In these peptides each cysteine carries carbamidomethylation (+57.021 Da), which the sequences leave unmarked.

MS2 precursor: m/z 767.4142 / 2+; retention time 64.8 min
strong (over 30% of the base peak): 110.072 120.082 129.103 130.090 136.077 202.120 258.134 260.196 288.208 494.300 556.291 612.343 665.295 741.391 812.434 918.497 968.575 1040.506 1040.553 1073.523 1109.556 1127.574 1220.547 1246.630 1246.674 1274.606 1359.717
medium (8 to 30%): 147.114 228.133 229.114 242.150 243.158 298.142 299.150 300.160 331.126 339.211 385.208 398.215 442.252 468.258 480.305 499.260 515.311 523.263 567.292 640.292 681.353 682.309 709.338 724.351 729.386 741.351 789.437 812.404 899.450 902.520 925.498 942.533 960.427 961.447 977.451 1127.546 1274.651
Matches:
  LNRLDEALDSFLK 0.99
Mods: none | Precursor error: -3.9 ppm | Source protein: Intraflagellar transport protein 88 homolog (Ift88, Q61371) | Location: 531-543 | Protein's organism: Mus musculus | Precursor neutral mass: 1532.814 Da | Stretches of unproven order: L1-N2, R3-D5
Peak annotations:
120.082 → Imm-F
812.434 → b7
612.343 → b5
129.103 → y1-18
1040.553 → b9
260.196 → y2
1127.574 → b10
494.300 → y4
741.391 → b6
1109.556 → b10-18
147.114 → y1
228.133 → b2
567.292 → y10-17(2+)
724.351 → b6-17
1274.651 → b11
925.498 → b8

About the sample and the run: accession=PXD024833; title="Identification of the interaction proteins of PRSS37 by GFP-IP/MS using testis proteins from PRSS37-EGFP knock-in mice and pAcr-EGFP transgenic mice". The sample material stems from Mus musculus. Sample conditions: material: testis; genotype: PRSS37-EGFP knock-in heterozygous; extract: anti-GFP immunoprecipitation. Cleavage enzyme: trypsin. Source instrument: TripleTOF 5600.